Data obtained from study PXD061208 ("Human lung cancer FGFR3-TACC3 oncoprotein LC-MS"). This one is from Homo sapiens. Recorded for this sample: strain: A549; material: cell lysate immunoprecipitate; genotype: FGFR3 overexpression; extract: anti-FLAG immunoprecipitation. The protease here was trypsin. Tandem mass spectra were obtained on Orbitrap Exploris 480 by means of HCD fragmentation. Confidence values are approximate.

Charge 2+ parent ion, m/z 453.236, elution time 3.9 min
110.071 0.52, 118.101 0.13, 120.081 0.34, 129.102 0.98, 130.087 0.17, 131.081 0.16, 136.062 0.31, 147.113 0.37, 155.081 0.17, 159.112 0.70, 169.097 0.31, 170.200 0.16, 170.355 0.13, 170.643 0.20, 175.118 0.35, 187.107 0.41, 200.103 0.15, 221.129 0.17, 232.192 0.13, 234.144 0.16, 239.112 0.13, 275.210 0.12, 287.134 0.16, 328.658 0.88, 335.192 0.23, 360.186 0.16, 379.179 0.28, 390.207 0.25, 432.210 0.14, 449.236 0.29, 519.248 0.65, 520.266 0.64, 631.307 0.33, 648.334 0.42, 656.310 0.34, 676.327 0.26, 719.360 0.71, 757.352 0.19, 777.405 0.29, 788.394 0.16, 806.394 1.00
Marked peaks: 129.102: y1-H2O | 130.087: y1-NH3 | 147.113: y1 | 159.112: a2 | 169.097: b2-H2O | 187.107: b2 | 200.103: int. AQ | 234.144: y2 | 287.134: int. SAQ | 335.192: y3 | 360.186: y7++ | 432.210: y4-NH3 | 449.236: y4 | 520.266: y5 | 631.307: y6-NH3 | 648.334: y6 | 719.360: y7 | 788.394: y8-H2O | 806.394: y8
Proposed peptides:
1) VSAQANTSK [very high]
Elemental formula: C36H64N12O15
Calculated monoisotopic mass: 904.4614 Da
Share of listed intensity explained: 55%
Bonds covered: 8 of 8
From protein: PWWP domain-containing protein 2A (PWWP2A, Q96N64)
Position in protein: 401-409
Observed mass: 904.457 Da
Order taken from the database: none